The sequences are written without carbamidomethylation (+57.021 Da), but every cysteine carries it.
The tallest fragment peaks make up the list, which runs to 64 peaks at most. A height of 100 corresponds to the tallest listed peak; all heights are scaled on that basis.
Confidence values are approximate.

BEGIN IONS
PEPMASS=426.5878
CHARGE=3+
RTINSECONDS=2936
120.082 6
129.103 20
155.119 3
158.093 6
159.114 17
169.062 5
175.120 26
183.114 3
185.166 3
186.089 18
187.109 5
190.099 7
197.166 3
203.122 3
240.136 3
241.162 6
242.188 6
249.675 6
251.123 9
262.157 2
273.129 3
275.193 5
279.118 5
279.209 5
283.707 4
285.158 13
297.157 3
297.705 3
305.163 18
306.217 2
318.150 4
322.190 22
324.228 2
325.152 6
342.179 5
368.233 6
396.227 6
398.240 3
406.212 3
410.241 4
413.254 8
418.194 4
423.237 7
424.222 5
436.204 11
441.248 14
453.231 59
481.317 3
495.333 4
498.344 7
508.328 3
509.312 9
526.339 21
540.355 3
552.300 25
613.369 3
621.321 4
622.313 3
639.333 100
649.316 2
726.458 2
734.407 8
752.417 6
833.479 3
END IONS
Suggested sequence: LKGQVLSVMFR [0.98]
Mods: none | Chemical formula: C58H100N16O14S | Theoretical neutral mass: 1276.7326 Da | Mass error: +7.0 ppm | Intensity explained: 72% | Protein: Aryl hydrocarbon receptor nuclear translocator (ARNT, P27540) | Residues: 418-428 | Neutral mass: 1276.742 Da
Marked peaks: y1 = 175.120, y2 = 322.190, y3 = 453.231, y4 = 552.300, y5 = 639.333, y6 = 752.417, b2 = 242.188, b5 = 526.339, b7 = 726.458, y1-NH3 = 158.093, y2-NH3 = 305.163, y3-NH3 = 436.204, y5-H2O = 621.321, y6-H2O = 734.407, y7-H2O = 833.479, b4-NH3 = 410.241, b5-H2O = 508.328, b5-NH3 = 509.312, a5 = 498.344, internal-SV-CO = 159.114, internal-GQ = 186.089, internal-SV = 187.109, internal-MF-CO = 251.123, internal-MF = 279.118, internal-GQV = 285.158, internal-SVM = 318.150, internal-GQVL = 398.240, internal-KGQV = 413.254, immonium F = 120.082

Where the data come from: The biological source of the sample is Homo sapiens. The proteins had been digested by trypsin. The experiment used HCD for fragmentation.